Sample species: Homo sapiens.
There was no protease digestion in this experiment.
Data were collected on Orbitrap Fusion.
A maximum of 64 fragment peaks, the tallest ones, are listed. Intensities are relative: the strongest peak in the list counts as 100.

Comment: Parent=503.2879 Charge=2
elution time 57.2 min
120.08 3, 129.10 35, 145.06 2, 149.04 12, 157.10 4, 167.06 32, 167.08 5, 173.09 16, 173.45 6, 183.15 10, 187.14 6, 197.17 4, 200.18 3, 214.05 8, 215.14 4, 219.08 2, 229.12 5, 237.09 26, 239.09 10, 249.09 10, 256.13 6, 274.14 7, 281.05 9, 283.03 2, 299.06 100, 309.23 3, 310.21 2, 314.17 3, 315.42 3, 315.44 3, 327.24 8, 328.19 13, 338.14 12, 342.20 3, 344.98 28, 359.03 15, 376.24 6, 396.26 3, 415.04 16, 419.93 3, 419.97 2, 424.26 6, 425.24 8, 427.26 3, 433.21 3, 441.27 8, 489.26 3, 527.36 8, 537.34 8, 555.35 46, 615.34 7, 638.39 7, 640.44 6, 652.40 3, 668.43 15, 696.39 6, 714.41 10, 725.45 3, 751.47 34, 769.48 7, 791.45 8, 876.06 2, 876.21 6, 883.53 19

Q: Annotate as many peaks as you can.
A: 237.09 [y2+]; 338.14 [y3+]; 327.24 [b3+]; 555.35 [b5+]; 668.43 [b6+]; 769.48 [b7+]; 173.09 [y2-CH4SO+]; 219.08 [y2-H2O+]; 274.14 [y3-CH4SO+]; 433.21 [y4-H2O+]; 615.34 [y6-CH4SO+]; 714.41 [y7-CH4SO+]; 309.23 [b3-H2O+]; 310.21 [b3-NH3+]; 424.26 [b4-H2O+]; 425.24 [b4-NH3+]; 537.34 [b5-H2O+]; 751.47 [b7-H2O+]; 376.24 [b7-H2O++]; 200.18 [a2+]; 527.36 [a5+]; 640.44 [a6+]; 314.17 [VVD internal]; 328.19 [VDL internal]; 342.20 [DLL internal]; 427.26 [VVDL internal]; 441.27 [VDLL internal]

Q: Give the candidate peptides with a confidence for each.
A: KVVDLLTM(+15.99)A
Confidence: 99%
Other candidates: -

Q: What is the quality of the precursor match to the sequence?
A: Expected m/z 503.2861; deviation +3.6 ppm.